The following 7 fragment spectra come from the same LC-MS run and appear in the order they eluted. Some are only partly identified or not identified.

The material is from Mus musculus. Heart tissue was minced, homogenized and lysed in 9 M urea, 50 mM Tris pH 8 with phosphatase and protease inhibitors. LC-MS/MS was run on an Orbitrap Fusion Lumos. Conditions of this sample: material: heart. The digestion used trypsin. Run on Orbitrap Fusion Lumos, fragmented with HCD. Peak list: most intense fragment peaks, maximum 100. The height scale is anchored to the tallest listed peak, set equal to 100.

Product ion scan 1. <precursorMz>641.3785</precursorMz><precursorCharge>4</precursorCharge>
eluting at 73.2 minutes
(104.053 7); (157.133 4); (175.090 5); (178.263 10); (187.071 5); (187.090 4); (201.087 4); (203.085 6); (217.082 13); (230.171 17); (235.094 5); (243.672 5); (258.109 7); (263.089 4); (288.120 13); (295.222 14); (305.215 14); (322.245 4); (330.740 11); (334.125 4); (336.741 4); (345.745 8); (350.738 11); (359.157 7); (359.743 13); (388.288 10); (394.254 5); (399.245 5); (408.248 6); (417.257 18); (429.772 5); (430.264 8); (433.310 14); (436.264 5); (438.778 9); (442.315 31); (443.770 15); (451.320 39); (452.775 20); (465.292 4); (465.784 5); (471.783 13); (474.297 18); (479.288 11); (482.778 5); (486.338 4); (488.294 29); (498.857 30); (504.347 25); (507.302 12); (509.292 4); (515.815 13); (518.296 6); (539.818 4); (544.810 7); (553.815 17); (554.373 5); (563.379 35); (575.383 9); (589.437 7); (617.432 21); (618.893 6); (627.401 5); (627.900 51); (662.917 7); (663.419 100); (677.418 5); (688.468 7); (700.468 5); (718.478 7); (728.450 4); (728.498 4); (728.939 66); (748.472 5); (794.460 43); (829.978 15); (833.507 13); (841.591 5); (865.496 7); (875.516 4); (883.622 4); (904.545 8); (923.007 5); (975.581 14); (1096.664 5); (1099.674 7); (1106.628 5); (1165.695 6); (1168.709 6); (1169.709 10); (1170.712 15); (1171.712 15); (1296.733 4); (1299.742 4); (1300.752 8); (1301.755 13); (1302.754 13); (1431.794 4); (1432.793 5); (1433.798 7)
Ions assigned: 663.419 (y6++), 728.939 (y7++), 627.900 (y5++), 794.460 (y8++), 451.320 (y1), 563.379 (y4++), 442.315 (y2++), 498.857 (y3++), 488.294 (b7++), 504.347 (b2), 617.432 (b3), 452.775 (b6++), 417.257 (b5++), 553.815 (b8++), 443.770 (b6-H2O++), 829.978 (y9++), 975.581 (b7), 305.215 (cleaved tag), 433.310 (y1-H2O), 833.507 (b5), 217.082 (internal TD), 288.120 (internal TDA), 359.743 (b4++), 479.288 (b7-H2O++), 350.738 (b4-H2O++), 904.545 (b6), 544.810 (b8-H2O++), 589.437 (a3), 258.109 (internal DAA), 718.478 (b4), 865.496 (y10++), 104.053 (immonium M), 359.157 (internal TDAA), 203.085 (internal AM), 618.893 (y5-H2O++), 408.248 (b5-H2O++), 187.071 (internal DA), 700.468 (b4-H2O), 243.672 (b2-H2O++), 175.090 (internal AM-CO), 1106.628 (b8), 235.094 (internal MM-CO), 923.007 (y11++), 554.373 (y4-H2O++), 263.089 (internal MM), 334.125 (internal AMM), 201.087 (internal AE), 883.622 (y2), 486.338 (b2-H2O)
Interpretation: K[+304.2071]AITDAAMMAEELK[+304.2071]K[+304.2071] - secure, 99%
Matched intensity: 68%; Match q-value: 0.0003; Order taken from the database: K1-A2

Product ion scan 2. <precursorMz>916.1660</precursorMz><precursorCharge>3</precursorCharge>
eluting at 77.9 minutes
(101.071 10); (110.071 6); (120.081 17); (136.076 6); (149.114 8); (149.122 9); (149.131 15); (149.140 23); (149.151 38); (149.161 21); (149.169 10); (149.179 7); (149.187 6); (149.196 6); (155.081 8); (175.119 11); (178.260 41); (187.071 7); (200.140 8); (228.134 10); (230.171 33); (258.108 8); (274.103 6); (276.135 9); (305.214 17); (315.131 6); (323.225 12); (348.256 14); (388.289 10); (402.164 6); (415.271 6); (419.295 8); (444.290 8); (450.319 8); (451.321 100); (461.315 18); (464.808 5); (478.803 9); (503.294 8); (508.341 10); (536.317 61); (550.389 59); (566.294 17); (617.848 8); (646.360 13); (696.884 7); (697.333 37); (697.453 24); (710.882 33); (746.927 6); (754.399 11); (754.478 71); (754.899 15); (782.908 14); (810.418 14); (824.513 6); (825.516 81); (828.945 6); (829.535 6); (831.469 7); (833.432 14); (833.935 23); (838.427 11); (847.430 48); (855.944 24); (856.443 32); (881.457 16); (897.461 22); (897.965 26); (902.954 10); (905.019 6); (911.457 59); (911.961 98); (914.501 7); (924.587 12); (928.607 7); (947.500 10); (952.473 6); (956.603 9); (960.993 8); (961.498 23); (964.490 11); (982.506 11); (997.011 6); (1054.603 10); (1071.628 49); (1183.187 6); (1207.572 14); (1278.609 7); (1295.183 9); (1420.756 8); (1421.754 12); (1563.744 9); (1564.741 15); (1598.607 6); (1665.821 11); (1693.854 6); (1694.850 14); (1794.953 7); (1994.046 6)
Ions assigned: 451.321 (y1), 911.961 (b13++ M+1), 825.516 (y5), 754.478 (y4), 536.317 (b6++), 911.457 (b13++), 550.389 (y2), 1071.628 (b6), 847.430 (b12++), 710.882 (b9++), 697.453 (y3), 961.498 (b14++ M+1), 461.315 (b1), 120.081 (immonium F), 305.214 (cleaved tag), 754.899 (b10++ M+1), 1694.850 (b12 M+1), 782.908 (b11++), 646.360 (b8++), 924.587 (y6), 1421.754 (b9 M+1), 838.427 (b12-H2O++), 754.399 (b10++), 228.134 (internal QV), 101.071 (immonium Q), 902.954 (b13-NH3++), 1054.603 (b6-NH3), 956.603 (b5), 276.135 (internal AGF), 478.803 (b5++), 200.140 (internal QV-CO), 258.108 (internal EQ), 1420.756 (b9), 617.848 (b7++), 960.993 (b14++), 187.071 (internal GE), 928.607 (a5), 274.103 (internal GES), 402.164 (internal SGEQ), 315.131 (internal GEQ), 952.473 (b14-NH3++), 136.076 (immonium Y), 1693.854 (b12)
Interpretation: [+304.2071]-RPWLVDYGESGEQVAGFVK[+304.2071] picked at isotope +1 - favoured, 70%; or [+304.2071]-RPWLVDYGESGEQ[+0.9840]VAGFVK[+304.2071] - outside chance, 20%
Protein: Lysosomal protective protein (Ctsa, P16675); Protein positions: 418-436

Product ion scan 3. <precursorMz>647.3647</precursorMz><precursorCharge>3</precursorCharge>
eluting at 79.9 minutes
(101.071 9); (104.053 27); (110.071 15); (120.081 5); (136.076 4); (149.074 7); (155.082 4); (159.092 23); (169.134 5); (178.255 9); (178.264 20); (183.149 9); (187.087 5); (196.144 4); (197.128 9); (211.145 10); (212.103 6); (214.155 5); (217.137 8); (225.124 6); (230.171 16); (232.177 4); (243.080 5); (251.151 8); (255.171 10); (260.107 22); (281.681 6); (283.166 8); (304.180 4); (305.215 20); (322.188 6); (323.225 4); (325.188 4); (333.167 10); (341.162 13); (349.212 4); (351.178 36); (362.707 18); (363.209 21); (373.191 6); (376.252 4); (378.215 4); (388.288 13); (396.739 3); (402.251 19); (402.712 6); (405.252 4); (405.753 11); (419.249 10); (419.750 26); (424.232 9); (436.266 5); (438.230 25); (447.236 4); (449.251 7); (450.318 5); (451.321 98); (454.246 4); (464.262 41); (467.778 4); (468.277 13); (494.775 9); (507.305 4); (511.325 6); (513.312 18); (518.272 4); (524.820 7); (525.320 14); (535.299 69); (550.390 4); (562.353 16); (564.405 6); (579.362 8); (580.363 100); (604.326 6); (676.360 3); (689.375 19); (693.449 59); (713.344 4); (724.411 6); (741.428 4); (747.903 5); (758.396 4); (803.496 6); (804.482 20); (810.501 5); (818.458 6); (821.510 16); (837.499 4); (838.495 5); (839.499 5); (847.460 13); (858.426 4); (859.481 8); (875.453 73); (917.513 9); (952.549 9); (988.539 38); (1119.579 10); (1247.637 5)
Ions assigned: 580.363 (y2), 451.321 (y1), 875.453 (b8), 535.299 (b5), 693.449 (y3), 464.262 (b4), 988.539 (b9), 351.178 (b3), 104.053 (immonium M), 438.230 (b8++), 159.092 (immonium W), 260.107 (internal MQ), 804.482 (y4-NH3), 305.215 (cleaved tag), 689.375 (b7), 402.251 (y4-H2O++), 562.353 (y2-H2O), 821.510 (y4), 110.071 (immonium H), 341.162 (internal PGW), 847.460 (a8), 333.167 (b3-H2O), 1119.579 (b10), 101.071 (immonium Q), 952.549 (y5), 494.775 (b9++), 251.151 (internal HL), 803.496 (y4-H2O), 322.188 (internal HLA), 281.681 (y2-H2O++), 373.191 (internal LMQ), 436.266 (a4), 1247.637 (b11), 507.305 (a5), 155.082 (internal PG), 518.272 (b5-NH3), 454.246 (internal PGWL), 447.236 (b4-NH3), 713.344 (internal PGWLMQ), 858.426 (b8-NH3)
Interpretation: NVHLAPGWLMQLEK[+304.2071] - secure, 99%
Matched intensity: 66%; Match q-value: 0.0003; Protein: Cytoplasmic dynein 1 heavy chain 1 (Dync1h1, Q9JHU4); Protein positions: 4096-4109; Order taken from the database: N1-H3, P6-G7

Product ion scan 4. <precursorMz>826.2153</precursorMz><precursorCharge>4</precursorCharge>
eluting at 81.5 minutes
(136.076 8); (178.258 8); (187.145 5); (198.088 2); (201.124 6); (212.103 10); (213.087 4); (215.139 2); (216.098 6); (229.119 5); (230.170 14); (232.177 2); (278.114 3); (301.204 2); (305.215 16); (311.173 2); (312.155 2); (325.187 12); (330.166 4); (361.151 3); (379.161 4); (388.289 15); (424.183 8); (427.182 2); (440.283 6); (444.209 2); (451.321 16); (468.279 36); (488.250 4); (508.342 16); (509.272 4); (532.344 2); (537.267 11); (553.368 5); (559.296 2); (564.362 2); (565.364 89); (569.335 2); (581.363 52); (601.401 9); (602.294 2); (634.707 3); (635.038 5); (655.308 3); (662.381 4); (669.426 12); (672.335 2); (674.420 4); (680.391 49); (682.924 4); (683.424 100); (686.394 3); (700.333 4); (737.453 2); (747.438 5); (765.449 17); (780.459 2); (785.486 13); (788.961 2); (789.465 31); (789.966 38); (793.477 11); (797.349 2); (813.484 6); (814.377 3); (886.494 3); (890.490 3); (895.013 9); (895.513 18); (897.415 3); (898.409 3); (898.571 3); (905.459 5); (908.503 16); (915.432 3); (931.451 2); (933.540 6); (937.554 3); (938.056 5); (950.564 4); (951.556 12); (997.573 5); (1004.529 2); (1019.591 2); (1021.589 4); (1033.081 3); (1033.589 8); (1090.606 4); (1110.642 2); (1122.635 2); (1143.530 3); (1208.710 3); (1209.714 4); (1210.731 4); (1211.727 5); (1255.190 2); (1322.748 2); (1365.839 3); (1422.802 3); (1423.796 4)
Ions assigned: 683.424 (b7++), 565.364 (y3), 581.363 (b2), 680.391 (y4), 789.966 (b9++ M+1), 468.279 (b1), 789.465 (b9++), 895.513 (b11++ M+1), 765.449 (b4), 508.342 (y2), 908.503 (y6), 305.215 (cleaved tag), 451.321 (y1), 785.486 (internal PSPAK[+304.2071]), 325.187 (internal PNL), 951.556 (b12++), 537.267 (internal PDPNL), 793.477 (y5), 212.103 (internal PN), 601.401 (internal PAK[+304.2071]), 895.013 (b11++), 1033.589 (b13++ M+1), 424.183 (internal PDPN), 136.076 (immonium Y), 216.098 (internal NT), 440.283 (a1), 201.124 (internal LD-CO), 933.540 (b6), 813.484 (internal PAK[+304.2071]PD), 229.119 (internal LD), 553.368 (a2), 187.145 (internal TL-CO), 747.438 (b4-H2O), 662.381 (y4-H2O), 700.333 (internal PDPNLY), 488.250 (internal PNLY), 674.420 (b7-H2O++), 213.087 (internal PD), 330.166 (internal TLD), 379.161 (internal YNT), 1021.589 (y7), 890.490 (y6-H2O), 278.114 (internal YN), 1033.081 (b13++), 361.151 (internal YNT-H2O), 1365.839 (b7), 886.494 (b11-NH3++), 215.139 (internal TL), 312.155 (internal TLD-H2O), 602.294 (internal PNLYN), 1122.635 (y8), 198.088 (internal NT-H2O), 444.209 (internal NTLD), 737.453 (a4), 780.459 (b9-H2O++)
Interpretation: [+304.2071]-YLPSPAK[+304.2071]PDPNLYNTLDLN[+0.9840]GGK[+304.2071] picked at isotope +1 - probable, 90%
Matched intensity: 81%; Protein: Band 3 anion transport protein (Slc4a1, P04919); Protein positions: 360-381; Order taken from the database: P3-S4, P5-A6, P8-D9, P10-N11

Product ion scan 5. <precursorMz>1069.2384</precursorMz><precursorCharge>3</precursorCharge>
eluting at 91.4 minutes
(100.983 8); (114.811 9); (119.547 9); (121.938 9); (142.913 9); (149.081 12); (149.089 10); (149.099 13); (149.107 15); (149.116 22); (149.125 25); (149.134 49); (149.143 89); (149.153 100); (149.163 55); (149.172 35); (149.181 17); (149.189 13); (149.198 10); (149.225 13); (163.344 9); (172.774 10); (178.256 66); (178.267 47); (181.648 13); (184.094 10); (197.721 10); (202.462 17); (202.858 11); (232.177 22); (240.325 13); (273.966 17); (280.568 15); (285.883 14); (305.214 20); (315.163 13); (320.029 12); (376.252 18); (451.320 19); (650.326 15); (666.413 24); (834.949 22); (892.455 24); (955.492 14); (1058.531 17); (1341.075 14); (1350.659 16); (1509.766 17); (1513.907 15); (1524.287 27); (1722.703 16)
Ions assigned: 666.413 (y3), 892.455 (b5), 834.949 (y12++), 305.214 (cleaved tag), 451.320 (y1), 376.252 (b1), 650.326 (b3)
Interpretation: [+304.2071]-AC[+57.0215]NLEVILGFDGSRDQNVFVSQK[+304.2071] picked at isotope +1 - favoured, 70%

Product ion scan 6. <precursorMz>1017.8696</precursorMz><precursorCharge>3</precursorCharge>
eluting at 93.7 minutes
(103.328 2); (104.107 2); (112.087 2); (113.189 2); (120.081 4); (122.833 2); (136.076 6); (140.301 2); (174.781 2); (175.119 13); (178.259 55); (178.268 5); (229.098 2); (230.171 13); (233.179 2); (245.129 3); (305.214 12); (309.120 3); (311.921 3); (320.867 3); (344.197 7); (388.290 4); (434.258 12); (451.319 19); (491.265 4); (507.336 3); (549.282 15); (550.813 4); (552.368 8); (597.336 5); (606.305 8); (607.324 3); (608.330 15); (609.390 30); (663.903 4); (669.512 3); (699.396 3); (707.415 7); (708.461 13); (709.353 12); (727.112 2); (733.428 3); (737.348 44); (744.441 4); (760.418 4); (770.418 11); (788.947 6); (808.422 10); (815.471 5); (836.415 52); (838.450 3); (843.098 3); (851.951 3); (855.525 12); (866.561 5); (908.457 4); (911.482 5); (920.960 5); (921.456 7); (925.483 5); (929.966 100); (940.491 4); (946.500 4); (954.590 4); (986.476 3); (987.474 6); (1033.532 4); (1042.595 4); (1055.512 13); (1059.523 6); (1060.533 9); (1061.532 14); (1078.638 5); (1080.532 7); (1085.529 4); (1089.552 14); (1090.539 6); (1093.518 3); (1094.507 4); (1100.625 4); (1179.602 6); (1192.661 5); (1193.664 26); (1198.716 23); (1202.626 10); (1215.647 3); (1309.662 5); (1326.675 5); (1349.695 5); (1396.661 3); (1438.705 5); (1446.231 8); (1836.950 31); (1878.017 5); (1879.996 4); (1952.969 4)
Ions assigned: 1836.950 (y18), 608.330 (b5++), 1089.552 (y12), 175.119 (y1), 305.214 (cleaved tag), 434.258 (b1), 770.418 (b8++), 1202.626 (y13), 136.076 (immonium Y), 987.474 (y19++), 1078.638 (b4), 815.471 (y9), 866.561 (b2), 925.483 (b10++), 1309.662 (y22++), 1349.695 (y14), 120.081 (immonium F), 744.441 (y8), 851.951 (b9++), 1215.647 (b5), 1093.518 (y21++), 112.087 (immonium R-NH3)
Interpretation: [+304.2071]-EK[+304.2071]PDDPLNYFIGGC[+57.0215]AGGLTLGAR with a sodium ion in place of a proton (+21.982 Da) (unlocalised) - probable, 90%
Protein: NADH dehydrogenase [ubiquinone] 1 alpha subcomplex subunit 11 (Ndufa11, Q9D8B4); Protein positions: 82-104

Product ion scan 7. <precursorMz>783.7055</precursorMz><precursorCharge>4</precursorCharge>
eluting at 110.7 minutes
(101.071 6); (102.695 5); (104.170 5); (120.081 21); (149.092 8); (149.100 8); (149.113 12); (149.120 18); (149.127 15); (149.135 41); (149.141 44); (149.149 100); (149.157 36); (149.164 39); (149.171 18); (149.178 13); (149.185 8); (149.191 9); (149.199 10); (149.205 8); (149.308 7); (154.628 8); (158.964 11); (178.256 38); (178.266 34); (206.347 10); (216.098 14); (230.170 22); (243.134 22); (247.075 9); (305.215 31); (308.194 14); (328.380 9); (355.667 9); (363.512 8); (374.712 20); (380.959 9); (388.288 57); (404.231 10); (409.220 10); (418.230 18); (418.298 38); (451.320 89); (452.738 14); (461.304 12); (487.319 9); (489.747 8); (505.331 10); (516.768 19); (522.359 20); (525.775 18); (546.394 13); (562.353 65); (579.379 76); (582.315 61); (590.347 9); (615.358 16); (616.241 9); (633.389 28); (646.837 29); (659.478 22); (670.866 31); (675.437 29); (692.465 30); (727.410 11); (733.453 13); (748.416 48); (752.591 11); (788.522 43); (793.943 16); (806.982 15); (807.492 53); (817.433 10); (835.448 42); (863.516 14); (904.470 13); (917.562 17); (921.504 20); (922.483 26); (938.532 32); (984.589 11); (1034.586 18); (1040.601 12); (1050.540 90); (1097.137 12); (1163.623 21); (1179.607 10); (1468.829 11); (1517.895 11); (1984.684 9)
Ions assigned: 1050.540 (b7), 451.320 (y1), 579.379 (y2), 562.353 (y2-NH3), 582.315 (y7-NH3++), 807.492 (y4), 748.416 (b4), 788.522 (internal ELLK[+304.2071]), 835.448 (b5), 418.298 (b1), 938.532 (y5), 305.215 (cleaved tag), 692.465 (y3), 675.437 (y3-NH3), 633.389 (b3), 922.483 (b6), 659.478 (internal LLK[+304.2071]), 243.134 (internal IE), 1163.623 (b8), 921.504 (y5-NH3), 1034.586 (y6-NH3), 806.982 (y8++), 216.098 (internal SQ), 904.470 (b6-H2O), 546.394 (internal LK[+304.2071]), 1097.137 (b14++), 1040.601 (b13++), 984.589 (y11++), 817.433 (b5-H2O), 505.331 (b2), 487.319 (b2-H2O), 247.075 (internal MD), 101.071 (immonium Q)
Interpretation: [+304.2071]-LSQDSSQIELLK[+304.2071]ELMDLQK[+304.2071] picked at isotope +1 - secure, 99%
Matched intensity: 50%; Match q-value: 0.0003; Protein: Ryanodine receptor 2 (Ryr2, E9Q401); Protein positions: 3957-3975; Order taken from the database: E9-L11, K12-E13